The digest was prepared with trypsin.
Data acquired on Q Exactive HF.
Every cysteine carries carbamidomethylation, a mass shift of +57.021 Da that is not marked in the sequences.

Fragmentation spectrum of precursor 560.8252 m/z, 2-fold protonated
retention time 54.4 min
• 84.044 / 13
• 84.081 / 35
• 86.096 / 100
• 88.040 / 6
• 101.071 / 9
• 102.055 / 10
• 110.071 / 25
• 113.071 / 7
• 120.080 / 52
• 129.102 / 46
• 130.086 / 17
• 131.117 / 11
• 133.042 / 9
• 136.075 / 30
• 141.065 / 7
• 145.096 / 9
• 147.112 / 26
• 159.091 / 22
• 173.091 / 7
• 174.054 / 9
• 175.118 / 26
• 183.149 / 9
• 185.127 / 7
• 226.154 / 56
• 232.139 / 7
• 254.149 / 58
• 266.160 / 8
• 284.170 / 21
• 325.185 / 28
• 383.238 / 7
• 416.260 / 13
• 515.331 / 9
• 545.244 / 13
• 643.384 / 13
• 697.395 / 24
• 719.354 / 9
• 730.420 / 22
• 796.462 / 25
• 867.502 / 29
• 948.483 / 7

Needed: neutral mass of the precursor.
The neutral mass is 1119.636 Da, from (m/z − 1.00728) × 2.

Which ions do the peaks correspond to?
{"147.11": "y1", "284.17": "y2", "383.24": "y3", "697.40": "y6", "796.46": "y7", "867.50": "y8", "141.07": "b1", "254.15": "b2", "325.19": "b3", "129.10": "y1-H2O", "130.09": "y1-NH3", "266.16": "y2-H2O", "113.07": "a1", "226.15": "a2", "185.13": "internal-LA", "84.04": "immonium Q-NH3", "84.08": "immonium K-NH3", "86.10": "immonium L/I", "101.07": "immonium Q", "110.07": "immonium H"}

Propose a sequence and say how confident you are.
(+26.02)-NLAVSQVVHK, 85%

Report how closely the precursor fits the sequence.
Error in ppm: -3.7 (calculated m/z 560.8273).

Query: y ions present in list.
y1, y2, y3, y6, y7 and y8.

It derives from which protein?
Alpha-1-antichymotrypsin (SERPINA3, P01011), residues 351 to 360.

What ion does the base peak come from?
m/z: 86.096 | Ion: immonium L/I | Description: the immonium ion of leucine or isoleucine